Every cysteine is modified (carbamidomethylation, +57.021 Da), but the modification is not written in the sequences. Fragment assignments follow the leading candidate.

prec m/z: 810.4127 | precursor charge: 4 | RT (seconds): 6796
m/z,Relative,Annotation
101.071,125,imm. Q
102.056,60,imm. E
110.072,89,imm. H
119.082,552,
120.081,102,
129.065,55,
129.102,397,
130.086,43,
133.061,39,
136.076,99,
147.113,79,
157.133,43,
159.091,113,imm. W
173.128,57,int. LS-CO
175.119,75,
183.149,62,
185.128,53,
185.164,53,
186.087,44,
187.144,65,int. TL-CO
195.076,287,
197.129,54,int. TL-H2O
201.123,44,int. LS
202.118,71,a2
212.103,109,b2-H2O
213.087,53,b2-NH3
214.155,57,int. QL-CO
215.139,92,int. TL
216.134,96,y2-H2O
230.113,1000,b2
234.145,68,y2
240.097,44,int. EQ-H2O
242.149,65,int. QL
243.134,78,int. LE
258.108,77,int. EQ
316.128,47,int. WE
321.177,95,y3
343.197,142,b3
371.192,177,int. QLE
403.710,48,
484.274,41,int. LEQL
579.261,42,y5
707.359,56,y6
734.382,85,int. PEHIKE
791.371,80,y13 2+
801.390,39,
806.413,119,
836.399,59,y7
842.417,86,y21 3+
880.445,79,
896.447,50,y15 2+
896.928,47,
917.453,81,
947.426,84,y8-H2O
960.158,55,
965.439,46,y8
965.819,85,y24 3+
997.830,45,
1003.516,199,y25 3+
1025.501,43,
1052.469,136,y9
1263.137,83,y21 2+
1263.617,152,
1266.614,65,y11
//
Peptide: TQLEQLPEHIKEPIWETLSEEKEESKS at M+1 90%
Mods: none
Theoretical neutral mass: 3236.6089 Da
Explained intensity: 60%

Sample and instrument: Sample species: Homo sapiens. Experimental condition: strain: primary erythroid progenitor (CFU-E) cells; material: whole cell lysate; clinical group: healthy donor; treatment: unstimulated, growth factor deprived; method: label-free LC-MS/MS, Q Exactive. Frag. method: HCD.